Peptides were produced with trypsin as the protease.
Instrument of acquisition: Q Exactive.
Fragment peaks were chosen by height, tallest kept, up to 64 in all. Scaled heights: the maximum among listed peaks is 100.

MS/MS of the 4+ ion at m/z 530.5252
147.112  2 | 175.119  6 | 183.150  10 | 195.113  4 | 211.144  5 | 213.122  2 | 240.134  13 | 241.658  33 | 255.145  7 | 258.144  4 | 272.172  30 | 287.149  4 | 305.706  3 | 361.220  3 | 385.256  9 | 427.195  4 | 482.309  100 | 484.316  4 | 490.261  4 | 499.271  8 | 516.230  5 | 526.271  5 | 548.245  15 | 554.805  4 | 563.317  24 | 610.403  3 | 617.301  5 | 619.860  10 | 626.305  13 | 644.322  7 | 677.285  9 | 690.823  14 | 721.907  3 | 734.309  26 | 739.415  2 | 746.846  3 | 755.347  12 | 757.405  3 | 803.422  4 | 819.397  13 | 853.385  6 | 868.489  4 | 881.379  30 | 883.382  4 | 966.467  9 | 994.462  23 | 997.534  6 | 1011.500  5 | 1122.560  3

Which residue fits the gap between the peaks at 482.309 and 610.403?
The residue matching the gap of 128.094 is lysine (K), residue mass 128.095.

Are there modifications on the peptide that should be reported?
No, there is none to report.

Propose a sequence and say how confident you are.
FREDEGFIKEEEKPLPR
Certainty: high, 99%

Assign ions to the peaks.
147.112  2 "?" | 175.119  6 "y1+" | 183.150  10 "int PL-CO" | 195.113  4 "?" | 211.144  5 "int PL" | 213.122  2 "?" | 240.134  13 "int KE-H2O" | 241.658  33 "y4++" | 255.145  7 "y2-NH3+" | 258.144  4 "int KE" | 272.172  30 "y2+" | 287.149  4 "b2-NH3+" | 305.706  3 "y5++" | 361.220  3 "y6-H2O++" | 385.256  9 "y3+" | 427.195  4 "?" | 482.309  100 "y4+" | 484.316  4 "?" | 490.261  4 "y8-H2O++" | 499.271  8 "y8++" | 516.230  5 "int KEEE" | 526.271  5 "prec-NH3++++" | 548.245  15 "b4+" | 554.805  4 "y9-NH3++" | 563.317  24 "y9++" | 610.403  3 "y5+" | 617.301  5 "b10-H2O++" | 619.860  10 "y10++" | 626.305  13 "b10++" | 644.322  7 "?" | 677.285  9 "b5+" | 690.823  14 "b11++" | 721.907  3 "y12++" | 734.309  26 "b6+" | 739.415  2 "?" | 746.846  3 "?" | 755.347  12 "b12++" | 757.405  3 "?" | 803.422  4 "?" | 819.397  13 "b13++" | 853.385  6 "a7+" | 868.489  4 "y7+" | 881.379  30 "b7+" | 883.382  4 "?" | 966.467  9 "a8+" | 994.462  23 "b8+" | 997.534  6 "y8+" | 1011.500  5 "?" | 1122.560  3 "b9+"

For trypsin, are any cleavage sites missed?
Missed cleavages: 2; C-terminal to R2 and K9.

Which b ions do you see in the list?
b4, b5, b6, b7, b8, b9, b10, b11, b12 and b13.

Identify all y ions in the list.
y1, y2, y3, y4, y5, y7, y8, y9, y10 and y12.